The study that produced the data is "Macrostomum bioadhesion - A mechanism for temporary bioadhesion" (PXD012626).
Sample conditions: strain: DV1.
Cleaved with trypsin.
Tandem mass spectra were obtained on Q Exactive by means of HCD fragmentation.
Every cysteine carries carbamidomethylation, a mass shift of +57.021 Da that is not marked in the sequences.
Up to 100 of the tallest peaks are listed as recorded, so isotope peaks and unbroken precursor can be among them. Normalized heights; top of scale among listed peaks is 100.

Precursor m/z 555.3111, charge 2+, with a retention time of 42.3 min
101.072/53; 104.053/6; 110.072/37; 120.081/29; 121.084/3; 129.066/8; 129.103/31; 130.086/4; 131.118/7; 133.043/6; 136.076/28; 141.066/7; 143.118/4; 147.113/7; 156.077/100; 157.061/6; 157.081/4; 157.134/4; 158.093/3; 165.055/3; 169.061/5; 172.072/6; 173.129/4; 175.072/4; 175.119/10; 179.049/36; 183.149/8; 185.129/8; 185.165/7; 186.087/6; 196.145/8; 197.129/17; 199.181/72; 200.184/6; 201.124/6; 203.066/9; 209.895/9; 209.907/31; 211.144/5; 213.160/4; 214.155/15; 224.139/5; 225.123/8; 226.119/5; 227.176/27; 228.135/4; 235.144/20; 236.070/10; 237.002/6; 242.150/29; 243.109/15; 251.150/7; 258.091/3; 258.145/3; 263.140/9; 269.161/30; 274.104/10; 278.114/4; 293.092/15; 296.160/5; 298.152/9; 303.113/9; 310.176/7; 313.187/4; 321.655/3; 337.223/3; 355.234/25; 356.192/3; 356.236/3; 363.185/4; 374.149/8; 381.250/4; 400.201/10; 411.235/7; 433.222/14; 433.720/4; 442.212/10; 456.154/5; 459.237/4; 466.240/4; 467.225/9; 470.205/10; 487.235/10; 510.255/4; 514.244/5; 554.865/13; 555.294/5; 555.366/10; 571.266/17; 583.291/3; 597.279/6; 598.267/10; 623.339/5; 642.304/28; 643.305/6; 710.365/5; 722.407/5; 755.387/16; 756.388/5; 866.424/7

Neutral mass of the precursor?
The m/z less the proton mass (1.00728), all multiplied by 2, is 1108.608 Da.

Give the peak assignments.
- 101.072: imm Q
- 104.053: imm M
- 110.072: imm H
- 156.077: y1
- 157.081: y1 isotope
- 199.181: a2
- 200.184: a2 isotope
- 227.176: b2
- 242.150: internal LAG
- 243.109: internal AGN
- 251.150: y2-H2O
- 269.161: y2
- 303.113: internal GNM
- 313.187: internal QLA
- 321.655: y6²⁺
- 337.223: b3-H2O
- 355.234: b3
- 356.192: internal LAGN
- 356.236: b3 isotope
- 374.149: internal AGNM
- 400.201: y3
- 514.244: y4
- 571.266: y5
- 642.304: y6
- 643.305: y6 isotope
- 755.387: y7
- 756.388: y7 isotope
- 866.424: y8-NH3

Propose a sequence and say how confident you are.
LLQLAGNMLH
Estimated probability: 99%

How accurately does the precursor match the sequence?
That is an error of +1.2 ppm, since the calculated m/z is 555.3104.

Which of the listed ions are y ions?
y1, y2, y3, y4, y5, y6 and y7.